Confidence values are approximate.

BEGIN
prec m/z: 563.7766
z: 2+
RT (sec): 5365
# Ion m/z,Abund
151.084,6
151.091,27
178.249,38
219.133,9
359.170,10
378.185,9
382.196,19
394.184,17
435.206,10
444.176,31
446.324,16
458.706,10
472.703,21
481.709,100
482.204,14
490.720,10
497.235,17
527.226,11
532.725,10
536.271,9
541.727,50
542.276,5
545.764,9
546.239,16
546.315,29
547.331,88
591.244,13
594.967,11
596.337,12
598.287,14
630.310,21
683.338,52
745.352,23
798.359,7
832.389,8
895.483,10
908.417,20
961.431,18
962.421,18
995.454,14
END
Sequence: IYGYTFYSI [99%]
Mods: none; Chemical formula: C57H75N9O15; Calculated mass: 1125.5383 Da; Mass error: +0.3 ppm; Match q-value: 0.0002; Protein: Cytochrome c oxidase assembly factor 3 homolog, mitochondrial (COA3, Q9Y2R0); Precursor neutral mass: 1125.539 Da
Ions assigned: 745.35 (b6) | 630.31 (y5) | 908.42 (b7) | 382.20 (y3) | 497.24 (b4) | 995.45 (b8) | 598.29 (b5) | 219.13 (y2) | 832.39 (y7-H2O)
Likely co-fragmented peptide: IYSTAFDYF (2+), giving 444.18 (y3) | 536.27 (b5) | 591.24 (y4) | 683.34 (b6) | 798.36 (b7) | 961.43 (b8)

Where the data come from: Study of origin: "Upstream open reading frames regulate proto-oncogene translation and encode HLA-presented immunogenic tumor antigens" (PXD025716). Organism of origin: Homo sapiens. Was there a digestion step? No, the peptides were measured without protease treatment. Fragmented by CID.